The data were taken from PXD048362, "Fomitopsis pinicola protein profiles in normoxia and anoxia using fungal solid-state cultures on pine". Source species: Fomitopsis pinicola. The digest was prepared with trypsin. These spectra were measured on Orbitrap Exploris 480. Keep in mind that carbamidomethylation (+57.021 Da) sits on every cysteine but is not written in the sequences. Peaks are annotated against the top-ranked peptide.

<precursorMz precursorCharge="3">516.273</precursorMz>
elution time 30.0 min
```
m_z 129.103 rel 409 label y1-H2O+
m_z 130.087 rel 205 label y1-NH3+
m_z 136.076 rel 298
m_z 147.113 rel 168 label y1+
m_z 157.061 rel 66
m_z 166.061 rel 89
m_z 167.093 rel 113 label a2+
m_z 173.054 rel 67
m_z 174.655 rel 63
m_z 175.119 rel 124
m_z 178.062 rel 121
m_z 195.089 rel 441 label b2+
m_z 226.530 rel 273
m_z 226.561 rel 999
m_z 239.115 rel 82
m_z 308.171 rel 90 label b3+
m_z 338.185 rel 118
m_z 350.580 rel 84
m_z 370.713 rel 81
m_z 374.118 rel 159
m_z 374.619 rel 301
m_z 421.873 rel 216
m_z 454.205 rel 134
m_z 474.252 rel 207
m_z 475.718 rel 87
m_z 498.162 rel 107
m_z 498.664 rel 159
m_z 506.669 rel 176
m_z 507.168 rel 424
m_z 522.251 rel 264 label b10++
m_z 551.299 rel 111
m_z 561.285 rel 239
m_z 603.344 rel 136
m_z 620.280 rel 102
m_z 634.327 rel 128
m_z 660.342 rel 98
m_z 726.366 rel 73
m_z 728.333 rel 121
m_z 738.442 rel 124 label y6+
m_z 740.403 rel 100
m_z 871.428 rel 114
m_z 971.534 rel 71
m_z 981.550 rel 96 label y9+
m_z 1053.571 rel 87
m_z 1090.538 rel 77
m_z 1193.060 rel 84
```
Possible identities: {"GHIEEGVSPHIIMK": "90%"}
Mods: none; Monoisotopic mass: 1545.7973 Da; Bonds covered: 6 of 13; Residues the ladder does not order: G1-H2, G6-S8, P9-H10, I11-M13